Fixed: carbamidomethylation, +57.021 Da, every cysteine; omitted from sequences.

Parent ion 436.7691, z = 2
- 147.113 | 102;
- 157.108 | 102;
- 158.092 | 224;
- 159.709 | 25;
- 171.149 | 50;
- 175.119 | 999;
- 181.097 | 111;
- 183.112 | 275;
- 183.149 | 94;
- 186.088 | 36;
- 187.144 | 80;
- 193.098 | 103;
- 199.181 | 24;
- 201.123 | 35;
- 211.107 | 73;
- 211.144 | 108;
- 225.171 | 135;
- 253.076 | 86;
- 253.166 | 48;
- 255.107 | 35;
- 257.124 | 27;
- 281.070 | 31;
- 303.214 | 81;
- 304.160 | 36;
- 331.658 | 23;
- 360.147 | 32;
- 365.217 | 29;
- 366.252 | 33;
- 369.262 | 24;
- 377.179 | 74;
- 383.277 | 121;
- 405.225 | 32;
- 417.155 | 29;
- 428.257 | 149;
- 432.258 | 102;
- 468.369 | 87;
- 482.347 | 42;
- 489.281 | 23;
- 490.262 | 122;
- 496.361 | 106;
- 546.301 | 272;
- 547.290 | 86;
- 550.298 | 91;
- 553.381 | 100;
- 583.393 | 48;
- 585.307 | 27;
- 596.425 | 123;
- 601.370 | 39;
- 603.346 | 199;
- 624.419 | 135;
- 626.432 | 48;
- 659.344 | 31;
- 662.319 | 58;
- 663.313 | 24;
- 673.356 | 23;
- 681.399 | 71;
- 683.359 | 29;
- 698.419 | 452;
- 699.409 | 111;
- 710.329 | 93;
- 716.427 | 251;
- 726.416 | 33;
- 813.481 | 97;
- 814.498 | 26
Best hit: RLIISDR 0.99
Modified residues: none; Calculated monoisotopic mass: 871.5240 Da; Backbone bonds with an ion: 6 of 6; Order not fixed by the main ion series: none
Labelled peaks: y1 at 175.12 | b6 at 698.42 | internal IS-H2O at 183.11 | y6 at 716.43 | y1-NH3 at 158.09 | y5 at 603.35 | parent-NH3++ at 428.26 | y4 at 490.26 | b3 at 383.28 | y6-NH3 at 699.41 | b4 at 496.36 | y1-H2O at 157.11 | a4 at 468.37 | y3 at 377.18 | b6-NH3 at 681.40 | b2-NH3 at 253.17 | b5 at 583.39 | internal IS at 201.12 | b3-NH3 at 366.25 | y3-NH3 at 360.15

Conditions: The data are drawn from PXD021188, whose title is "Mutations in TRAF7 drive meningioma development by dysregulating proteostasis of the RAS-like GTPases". Sample species: Homo sapiens. Experimental condition: material: primary meningeal cells; extract: tryptic digest, total proteome. Protein digestion was performed with trypsin. These spectra were measured on Q Exactive HF.